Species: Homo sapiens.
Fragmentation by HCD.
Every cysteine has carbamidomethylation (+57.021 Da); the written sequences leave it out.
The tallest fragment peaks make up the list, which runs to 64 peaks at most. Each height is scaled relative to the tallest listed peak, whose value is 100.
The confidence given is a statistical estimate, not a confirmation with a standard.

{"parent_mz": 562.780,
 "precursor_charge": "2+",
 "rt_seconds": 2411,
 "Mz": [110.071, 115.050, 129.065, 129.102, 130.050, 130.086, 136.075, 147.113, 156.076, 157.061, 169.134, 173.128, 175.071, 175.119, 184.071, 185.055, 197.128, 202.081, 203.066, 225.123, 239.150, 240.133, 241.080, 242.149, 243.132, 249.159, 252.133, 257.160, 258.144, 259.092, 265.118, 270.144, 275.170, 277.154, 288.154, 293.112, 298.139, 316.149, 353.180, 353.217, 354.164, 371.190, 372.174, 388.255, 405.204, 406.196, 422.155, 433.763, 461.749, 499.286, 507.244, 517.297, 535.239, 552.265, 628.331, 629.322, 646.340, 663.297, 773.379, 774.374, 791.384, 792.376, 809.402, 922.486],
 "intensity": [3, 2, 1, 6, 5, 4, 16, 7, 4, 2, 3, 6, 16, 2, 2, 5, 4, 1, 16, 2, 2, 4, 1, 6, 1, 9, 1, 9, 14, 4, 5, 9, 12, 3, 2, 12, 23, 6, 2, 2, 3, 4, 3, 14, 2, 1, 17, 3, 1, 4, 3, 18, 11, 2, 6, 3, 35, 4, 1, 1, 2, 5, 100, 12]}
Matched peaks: 809.402: y6, 646.340: y5, 298.139: b3-H2O, 517.297: y4, 422.155: internal YEE, 175.071: a2, 203.066: b2, 136.075: imm. Y, 258.144: y2-NH3, 388.255: y3, 922.486: y7, 275.170: y2, 293.112: internal YE, 535.239: internal IYEE, 249.159: internal IY-CO, 257.160: y2-H2O, 147.113: y1, 628.331: y5-H2O, 316.149: b3, 129.102: y1-H2O, 242.149: internal LQ, 265.118: internal YE-CO, 185.055: b2-H2O, 792.376: y6-NH3, 499.286: y4-H2O, 259.092: internal EE, 371.190: internal ELQ, 130.086: y1-NH3, 277.154: internal IY, 354.164: internal EEL-H2O, 372.174: internal EEL, 225.123: internal EL-H2O, 288.154: a3, 353.180: internal ELQ-H2O, 791.384: y6-H2O, 405.204: y6²⁺, 243.132: internal EL, 461.749: y7²⁺, 406.196: internal IYE, 241.080: internal EE-H2O
Best candidate: DSIYEELQK
Certainty: probable, 90%
Other possibilities: none
Backbone bonds with an ion: 7 of 8; Precursor neutral mass: 1123.545 Da; Residues the ladder does not order: D1-S2